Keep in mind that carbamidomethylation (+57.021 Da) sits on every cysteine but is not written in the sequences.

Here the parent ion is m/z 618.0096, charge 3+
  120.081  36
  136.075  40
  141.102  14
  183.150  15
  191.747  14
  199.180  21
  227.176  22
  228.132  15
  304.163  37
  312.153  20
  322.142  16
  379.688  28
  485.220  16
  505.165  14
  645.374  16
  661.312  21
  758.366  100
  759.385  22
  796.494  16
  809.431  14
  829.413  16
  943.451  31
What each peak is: y2 +T(+27.99)R at 304.163; y5 +IED at 661.312; y6 +P at 758.366; y6^2+ at 379.688; y7 +A at 829.413; y8 +N at 943.451; b2 +IL at 227.176; b9 at 796.494; a2 at 199.180
Interpretation: ILGLGLSAALNAPIEDT(+27.99)R
Confidence in the match: 0.40
Could also be: anything else 0.60
Observed mass: 1851.007 Da

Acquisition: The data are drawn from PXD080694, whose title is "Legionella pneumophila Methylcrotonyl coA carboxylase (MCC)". Species in the dataset: Legionella pneumophila subsp. pneumophila and Legionella pneumophila subsp. pneumophila str. Philadelphia 1. The digest was prepared with trypsin. Acquired on Orbitrap Exploris 240.